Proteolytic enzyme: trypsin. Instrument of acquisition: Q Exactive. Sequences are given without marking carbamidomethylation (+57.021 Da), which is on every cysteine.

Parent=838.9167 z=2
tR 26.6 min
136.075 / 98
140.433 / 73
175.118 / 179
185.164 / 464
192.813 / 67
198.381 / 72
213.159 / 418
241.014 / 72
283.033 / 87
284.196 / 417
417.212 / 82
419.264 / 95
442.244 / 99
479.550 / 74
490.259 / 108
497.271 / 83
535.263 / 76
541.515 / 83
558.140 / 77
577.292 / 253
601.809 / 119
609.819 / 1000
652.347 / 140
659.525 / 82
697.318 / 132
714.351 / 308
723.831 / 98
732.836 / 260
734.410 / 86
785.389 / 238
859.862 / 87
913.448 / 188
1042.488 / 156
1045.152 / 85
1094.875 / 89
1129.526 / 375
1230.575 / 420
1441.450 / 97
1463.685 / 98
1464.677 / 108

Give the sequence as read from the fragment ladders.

Given a precursor m/z of 838.9167 and a charge of 2+, the neutral mass equals 1675.819 Da.

The y ions, taken from the C-terminus, build up from water plus a proton (19.018):
y1 175.118: +156.100 = R
y? 490.259: +315.141 = possibly E + W
y? 577.292: +87.033 = S
y? 714.351: +137.059 = H
y? 785.389: +71.038 = A
y? 913.448: +128.059 = Q
y? 1042.488: +129.040 = E
y? 1129.526: +87.038 = S
y? 1230.575: +101.049 = T
y? 1464.677: +234.102 = possibly A + Y, or F + S, or H + P
Going from the last y ion to the whole peptide (MH+): 212.15 = possibly L/I + V

b ions in order from the N-terminus, measured from a proton (1.007):
b2 213.159: +212.152 = possibly L/I + V
b3 284.196: +71.037 = A

The complement of y 1230.575 lies 163.06 from b 284.196: Y

What the steps support is <212.152>AYTSEQAHS<315.141>R; they leave the rest open.

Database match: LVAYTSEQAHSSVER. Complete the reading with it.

LV accounts for the 212.152 gap (calc. 212.152).
SVE accounts for the 315.141 gap (calc. 315.143).
Whole peptide: calculated 1675.817 Da, measured 1675.819.

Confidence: almost certain, 99%
Fragment matches: 175.118 (y1); 490.259 (y4); 577.292 (y5); 714.351 (y6); 785.389 (y7); 913.448 (y8); 1042.488 (y9); 1129.526 (y10); 1230.575 (y11); 697.318 (y12++); 1464.677 (y13); 732.836 (y13++); 213.159 (b2); 284.196 (b3); 723.831 (y13-H2O++); 185.164 (a2); 136.075 (Y immonium)